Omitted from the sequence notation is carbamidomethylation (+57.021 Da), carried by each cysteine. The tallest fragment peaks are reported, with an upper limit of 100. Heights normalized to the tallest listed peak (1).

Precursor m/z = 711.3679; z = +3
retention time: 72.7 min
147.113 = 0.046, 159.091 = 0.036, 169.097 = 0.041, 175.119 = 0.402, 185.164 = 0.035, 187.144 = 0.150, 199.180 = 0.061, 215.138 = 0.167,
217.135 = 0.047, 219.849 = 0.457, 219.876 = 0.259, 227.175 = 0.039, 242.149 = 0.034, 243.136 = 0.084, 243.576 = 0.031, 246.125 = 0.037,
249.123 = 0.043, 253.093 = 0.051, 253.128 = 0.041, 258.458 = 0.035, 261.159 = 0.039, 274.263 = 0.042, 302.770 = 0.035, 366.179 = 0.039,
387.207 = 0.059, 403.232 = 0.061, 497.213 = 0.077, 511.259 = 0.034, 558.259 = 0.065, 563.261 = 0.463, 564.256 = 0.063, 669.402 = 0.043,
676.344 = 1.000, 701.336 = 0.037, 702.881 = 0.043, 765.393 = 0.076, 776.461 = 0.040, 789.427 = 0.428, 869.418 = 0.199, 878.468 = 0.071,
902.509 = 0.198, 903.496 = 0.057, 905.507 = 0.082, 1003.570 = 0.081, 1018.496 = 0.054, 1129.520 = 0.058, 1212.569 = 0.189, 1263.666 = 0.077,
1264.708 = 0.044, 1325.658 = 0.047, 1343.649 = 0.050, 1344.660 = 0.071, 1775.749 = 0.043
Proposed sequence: ASTLMLHDPYTLIICLDR
How sure: strong
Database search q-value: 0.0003 | Protein: Glucosidase II subunit alpha (GCS2alpha, Q7KMM4) | Position in protein: 801-818 | Stretches of unproven order: A1-D8, P9-Y10, L16-D17
Fragment assignments: 175.119 -> y1 | 187.144 -> internal TL-CO | 199.180 -> internal LI-CO | 215.138 -> internal TL | 227.175 -> internal LI | 253.093 -> internal HD | 366.179 -> internal LHD | 387.207 -> internal IIC | 403.232 -> y3 | 497.213 -> internal MLHD | 563.261 -> y4 | 676.344 -> y5 | 789.427 -> y6 | 869.418 -> b8 | 902.509 -> y7 | 1003.570 -> y8 | 1129.520 -> b10 | 1212.569 -> b11-H2O | 1263.666 -> y10 | 1325.658 -> b12-H2O | 1343.649 -> b12 | 1344.660 -> b12 M+1

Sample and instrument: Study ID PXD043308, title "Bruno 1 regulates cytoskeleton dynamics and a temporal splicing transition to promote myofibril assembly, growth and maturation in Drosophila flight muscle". Sampled organism(s): Drosophila melanogaster. Experimental condition: material: flight muscle. The protease used was trypsin. Instrument and fragmentation method: Q Exactive HF, HCD.